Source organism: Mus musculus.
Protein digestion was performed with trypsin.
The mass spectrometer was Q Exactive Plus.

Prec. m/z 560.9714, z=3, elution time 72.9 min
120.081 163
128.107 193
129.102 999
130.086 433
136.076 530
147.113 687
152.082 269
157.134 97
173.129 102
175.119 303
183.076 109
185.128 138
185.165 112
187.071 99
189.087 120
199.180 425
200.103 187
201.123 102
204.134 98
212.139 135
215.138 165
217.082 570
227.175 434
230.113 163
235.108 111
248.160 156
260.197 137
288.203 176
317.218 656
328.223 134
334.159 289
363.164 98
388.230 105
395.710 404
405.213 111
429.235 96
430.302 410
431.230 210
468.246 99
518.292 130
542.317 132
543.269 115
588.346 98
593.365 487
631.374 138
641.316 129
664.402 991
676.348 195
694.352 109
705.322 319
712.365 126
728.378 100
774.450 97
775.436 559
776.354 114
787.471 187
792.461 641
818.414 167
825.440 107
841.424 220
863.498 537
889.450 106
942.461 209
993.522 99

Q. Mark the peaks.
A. 147.113 is y1 +K, 260.197 is y2 +L, 317.218 is y3 +G, 430.302 is y4 +I, 593.365 is y5 +Y, 664.402 is y6 +A, 792.461 is y7 +Q, 863.498 is y8 +A, 705.322 is b6, 818.414 is b7 +I, 889.450 is b8 +A, 129.102 is y1-H2O, 130.086 is y1-NH3, 775.436 is y7-NH3, 212.139 is b2-CH4SO, 825.440 is b8-CH4SO, 157.134 is internal-IA-CO, 185.128 is internal-IA, 187.071 is internal-GE, 200.103 is internal-AQ, 235.108 is internal-AY, 363.164 is internal-QAY, 405.213 is internal-AYIG, 136.076 is immonium Y

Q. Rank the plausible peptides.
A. M(ox)KDKGEIAQAYIGLK, 0.99

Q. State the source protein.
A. Unconventional myosin-Va (Myo5a, Q99104), residues 1302 to 1316.

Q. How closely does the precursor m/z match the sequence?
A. Against the calculated m/z of 560.9712, the error is +0.4 ppm.